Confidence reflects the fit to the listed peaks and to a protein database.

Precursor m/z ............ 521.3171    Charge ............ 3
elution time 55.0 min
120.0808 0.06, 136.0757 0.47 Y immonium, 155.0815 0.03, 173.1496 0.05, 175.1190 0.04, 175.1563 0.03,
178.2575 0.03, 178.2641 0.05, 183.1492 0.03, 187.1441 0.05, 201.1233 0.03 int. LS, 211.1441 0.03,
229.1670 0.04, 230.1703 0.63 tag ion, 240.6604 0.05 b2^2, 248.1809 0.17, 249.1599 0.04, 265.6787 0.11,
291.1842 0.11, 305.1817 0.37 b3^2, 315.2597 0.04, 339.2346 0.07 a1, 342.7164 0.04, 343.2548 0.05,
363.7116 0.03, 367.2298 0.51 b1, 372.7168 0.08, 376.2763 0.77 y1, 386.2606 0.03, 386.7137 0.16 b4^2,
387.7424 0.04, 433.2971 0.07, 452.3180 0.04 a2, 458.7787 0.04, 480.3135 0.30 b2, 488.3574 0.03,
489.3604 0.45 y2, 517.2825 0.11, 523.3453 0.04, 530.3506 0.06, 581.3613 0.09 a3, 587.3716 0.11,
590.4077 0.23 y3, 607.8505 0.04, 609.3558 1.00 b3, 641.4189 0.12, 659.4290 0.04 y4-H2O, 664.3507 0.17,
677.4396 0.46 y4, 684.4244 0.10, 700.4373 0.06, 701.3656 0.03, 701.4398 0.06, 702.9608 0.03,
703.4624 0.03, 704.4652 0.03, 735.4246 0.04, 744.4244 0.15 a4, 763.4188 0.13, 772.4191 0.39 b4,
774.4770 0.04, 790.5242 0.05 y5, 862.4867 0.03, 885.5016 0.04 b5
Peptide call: (+229.16)-HLEYLSTLK(+229.16)
Estimated confidence: 99%
Close rivals: nothing close
Modifications: a TMT 6/10/11-plex tag on the N-terminus and a TMT 6/10/11-plex tag on K9; Chemical formula: C67[13C]8H122N14[15N]2O19; Precursor error: +0.9 ppm; Bond coverage: 8 of 8; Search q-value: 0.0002; Precursor neutral mass: 1560.929 Da; Order not shown by the fragments: none

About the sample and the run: The sample originates from Cricetulus griseus. Proteolytic enzyme: trypsin. The mass spectrometer used was Orbitrap Fusion Lumos, with HCD as the fragmentation method.